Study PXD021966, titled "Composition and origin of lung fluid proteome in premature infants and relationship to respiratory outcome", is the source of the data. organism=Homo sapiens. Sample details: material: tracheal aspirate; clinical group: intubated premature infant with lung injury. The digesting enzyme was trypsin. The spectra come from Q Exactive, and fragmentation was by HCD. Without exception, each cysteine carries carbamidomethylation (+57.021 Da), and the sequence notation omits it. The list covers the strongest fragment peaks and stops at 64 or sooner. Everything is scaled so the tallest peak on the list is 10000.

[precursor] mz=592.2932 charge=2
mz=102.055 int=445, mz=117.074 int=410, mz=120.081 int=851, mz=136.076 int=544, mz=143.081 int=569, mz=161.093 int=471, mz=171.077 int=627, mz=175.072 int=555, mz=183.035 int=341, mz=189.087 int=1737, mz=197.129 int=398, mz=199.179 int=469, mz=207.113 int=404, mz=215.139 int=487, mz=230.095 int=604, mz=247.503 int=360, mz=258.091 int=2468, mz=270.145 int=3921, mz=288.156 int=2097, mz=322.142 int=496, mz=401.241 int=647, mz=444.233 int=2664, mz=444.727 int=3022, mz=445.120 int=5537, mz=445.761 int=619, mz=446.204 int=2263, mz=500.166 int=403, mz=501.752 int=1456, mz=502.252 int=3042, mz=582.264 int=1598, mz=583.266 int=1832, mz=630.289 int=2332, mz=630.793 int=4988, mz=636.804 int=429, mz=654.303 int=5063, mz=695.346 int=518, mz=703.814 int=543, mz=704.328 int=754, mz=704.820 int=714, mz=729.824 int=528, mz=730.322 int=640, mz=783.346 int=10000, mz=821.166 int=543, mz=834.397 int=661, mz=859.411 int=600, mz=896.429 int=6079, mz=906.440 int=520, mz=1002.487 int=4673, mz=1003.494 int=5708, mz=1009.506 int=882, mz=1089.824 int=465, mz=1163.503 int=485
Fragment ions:
583.266  y4
654.303  y5 +A
783.346  y6 +E
896.429  y7 +L
1009.506  y8 +L
175.072  b2 +SS
288.156  b3 +L
401.241  b4 +L
270.145  b3-H2O
102.055  immonium E
120.081  immonium F
Sequence: SSLLEACTFR (99%)
Modifications: only the fixed ones; Molecular formula: C50H82N14O17S; Error: +1.3 ppm; Matched intensity: 37%; Bonds covered: 5 of 9; Organism: Homo sapiens; Measured neutral mass: 1182.572 Da; Cleavage: one end was not made by the enzyme